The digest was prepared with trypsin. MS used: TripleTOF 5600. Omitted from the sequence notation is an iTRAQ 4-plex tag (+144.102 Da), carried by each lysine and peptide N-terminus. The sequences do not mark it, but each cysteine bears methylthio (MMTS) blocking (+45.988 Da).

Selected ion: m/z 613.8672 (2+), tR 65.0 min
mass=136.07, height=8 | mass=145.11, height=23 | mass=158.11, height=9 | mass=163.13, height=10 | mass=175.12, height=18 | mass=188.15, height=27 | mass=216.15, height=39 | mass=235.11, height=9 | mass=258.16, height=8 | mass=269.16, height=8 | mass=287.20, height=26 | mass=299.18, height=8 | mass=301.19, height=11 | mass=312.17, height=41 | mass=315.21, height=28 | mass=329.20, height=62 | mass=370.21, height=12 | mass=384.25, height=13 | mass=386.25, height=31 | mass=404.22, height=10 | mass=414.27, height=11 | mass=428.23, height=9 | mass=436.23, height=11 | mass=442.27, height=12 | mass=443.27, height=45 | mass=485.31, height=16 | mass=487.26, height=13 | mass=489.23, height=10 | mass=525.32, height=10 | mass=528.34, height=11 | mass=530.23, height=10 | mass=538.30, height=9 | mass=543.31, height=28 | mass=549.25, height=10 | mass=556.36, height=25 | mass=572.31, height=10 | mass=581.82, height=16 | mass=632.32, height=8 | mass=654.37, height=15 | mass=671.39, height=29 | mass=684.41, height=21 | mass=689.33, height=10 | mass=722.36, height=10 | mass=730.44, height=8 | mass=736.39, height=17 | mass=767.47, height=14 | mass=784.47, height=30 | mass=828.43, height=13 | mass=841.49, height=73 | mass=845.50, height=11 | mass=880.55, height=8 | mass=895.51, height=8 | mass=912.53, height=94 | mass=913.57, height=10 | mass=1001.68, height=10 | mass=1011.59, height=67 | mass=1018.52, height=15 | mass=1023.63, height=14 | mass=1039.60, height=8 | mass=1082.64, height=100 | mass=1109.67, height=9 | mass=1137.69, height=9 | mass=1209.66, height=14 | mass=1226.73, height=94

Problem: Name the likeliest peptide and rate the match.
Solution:
1. AVAGLQTIPGR	secure, 99%

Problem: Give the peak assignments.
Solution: {"whole tag": 145.11, "y(1)": 175.12, "a(1)": 188.15, "b(1)": 216.15, "y(3)-NH3": 312.17, "b(2)": 315.21, "y(3)": 329.20, "internal AGLQ": 370.21, "b(3)": 386.25, "b(4)": 443.27, "y(5)-H2O": 525.32, "b(5)": 556.36, "y(6)": 671.39, "b(6)": 684.41, "y(7)": 784.47, "y(8)": 841.49, "b(8)-H2O": 880.55, "y(9)-NH3": 895.51, "y(9)": 912.53, "y(10)": 1011.59, "precursor": 1226.73}

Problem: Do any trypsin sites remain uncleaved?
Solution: Zero.

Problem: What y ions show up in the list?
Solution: y1, y3, y6, y7, y8, y9 and y10.